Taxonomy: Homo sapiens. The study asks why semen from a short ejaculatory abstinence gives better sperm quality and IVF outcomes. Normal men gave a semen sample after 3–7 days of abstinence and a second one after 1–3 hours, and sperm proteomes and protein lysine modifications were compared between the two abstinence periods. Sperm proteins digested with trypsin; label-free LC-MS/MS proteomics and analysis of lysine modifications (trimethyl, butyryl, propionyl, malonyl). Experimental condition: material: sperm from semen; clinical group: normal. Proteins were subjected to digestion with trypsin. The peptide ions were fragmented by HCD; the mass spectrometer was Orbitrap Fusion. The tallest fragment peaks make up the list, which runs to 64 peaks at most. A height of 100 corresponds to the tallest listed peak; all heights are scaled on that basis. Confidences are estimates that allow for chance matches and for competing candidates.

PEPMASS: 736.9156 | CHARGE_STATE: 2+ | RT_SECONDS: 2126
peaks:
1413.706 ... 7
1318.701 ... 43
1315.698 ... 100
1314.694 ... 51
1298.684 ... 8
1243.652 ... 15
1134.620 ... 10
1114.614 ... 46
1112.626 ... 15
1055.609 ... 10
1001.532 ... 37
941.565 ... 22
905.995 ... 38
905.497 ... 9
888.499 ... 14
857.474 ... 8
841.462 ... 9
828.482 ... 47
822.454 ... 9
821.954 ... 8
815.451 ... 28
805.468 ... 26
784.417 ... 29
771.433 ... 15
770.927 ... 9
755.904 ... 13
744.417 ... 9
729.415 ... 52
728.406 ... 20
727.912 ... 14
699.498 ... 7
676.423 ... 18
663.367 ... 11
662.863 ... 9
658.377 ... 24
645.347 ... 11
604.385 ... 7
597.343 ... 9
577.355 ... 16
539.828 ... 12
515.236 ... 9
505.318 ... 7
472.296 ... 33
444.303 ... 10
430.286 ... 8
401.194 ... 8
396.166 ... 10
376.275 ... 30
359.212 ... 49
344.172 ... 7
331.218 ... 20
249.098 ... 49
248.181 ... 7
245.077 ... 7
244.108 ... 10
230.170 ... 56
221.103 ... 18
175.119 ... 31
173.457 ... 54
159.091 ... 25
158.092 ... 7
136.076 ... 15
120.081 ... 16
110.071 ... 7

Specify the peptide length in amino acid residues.
10 amino acid residues.

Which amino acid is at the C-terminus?
Arginine (R)

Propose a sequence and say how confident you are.
(tmt)-ELWAVLNGWR
Probability: 99%
Lower-ranked matches: none close

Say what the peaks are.
158.092 y1-NH3; 159.091 imm(W); 175.119 y1; 230.170 whole tag; 244.108 internal GW; 331.218 a1; 344.172 y2-NH3; 359.212 b1; 401.194 y3-NH3; 444.303 a2; 472.296 b2; 515.236 y4-NH3; 645.347 y5; 658.377 b3; 727.912 precursor-H2O^2+; 728.406 precursor-NH3^2+; 729.415 b4; 744.417 y6; 815.451 y7; 828.482 b5; 941.565 b6; 1001.532 y8; 1055.609 b7; 1112.626 b8; 1114.614 y9

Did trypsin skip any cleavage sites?
None.

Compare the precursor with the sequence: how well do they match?
Using the theoretical m/z of 736.9142, one obtains an error of +1.9 ppm.